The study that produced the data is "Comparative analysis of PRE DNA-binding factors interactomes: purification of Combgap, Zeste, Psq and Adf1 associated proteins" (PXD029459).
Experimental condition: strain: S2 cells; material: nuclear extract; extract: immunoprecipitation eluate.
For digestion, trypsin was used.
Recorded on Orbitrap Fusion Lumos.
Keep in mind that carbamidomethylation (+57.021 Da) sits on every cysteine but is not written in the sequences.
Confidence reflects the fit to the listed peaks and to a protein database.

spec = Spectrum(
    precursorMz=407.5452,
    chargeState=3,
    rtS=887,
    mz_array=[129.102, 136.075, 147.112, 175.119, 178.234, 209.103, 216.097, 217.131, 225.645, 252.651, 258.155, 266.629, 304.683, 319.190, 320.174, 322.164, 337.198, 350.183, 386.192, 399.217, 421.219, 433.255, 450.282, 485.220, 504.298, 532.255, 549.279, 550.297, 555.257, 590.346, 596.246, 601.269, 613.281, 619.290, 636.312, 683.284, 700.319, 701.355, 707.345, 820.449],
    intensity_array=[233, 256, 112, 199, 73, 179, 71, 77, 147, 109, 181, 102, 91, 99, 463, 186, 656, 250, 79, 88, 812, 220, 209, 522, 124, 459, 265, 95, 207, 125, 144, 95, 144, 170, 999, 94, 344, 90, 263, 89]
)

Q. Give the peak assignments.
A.
175.12  y(1)+
485.22  y(3)+
613.28  y(4)+
700.32  y(5)+
337.20  b(3)+
450.28  b(4)+
225.65  b(4)++
304.68  b(6)++
258.16  y(2)-CH4SO+
421.22  y(3)-CH4SO+
549.28  y(4)-CH4SO+
596.25  y(4)-NH3+
636.31  y(5)-CH4SO+
683.28  y(5)-NH3+
707.35  y(6)-CH4SO+
319.19  b(3)-H2O+
320.17  b(3)-NH3+
433.26  b(4)-NH3+
217.13  b(4)-NH3++
504.30  b(5)-NH3+
252.65  b(5)-NH3++
590.35  b(6)-H2O+
209.10  int. AH
216.10  int. SQ
136.08  immonium Y

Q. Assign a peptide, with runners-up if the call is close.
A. KAHLASQYM(+15.99)R
Reliability: 0.99
Not ruled out: n/a

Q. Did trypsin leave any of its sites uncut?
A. After K1; 1 in total.

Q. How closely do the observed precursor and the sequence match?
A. m/z calculated: 407.5450. Resulting error: +0.5 ppm.

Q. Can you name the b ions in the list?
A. b3, b4 and b6.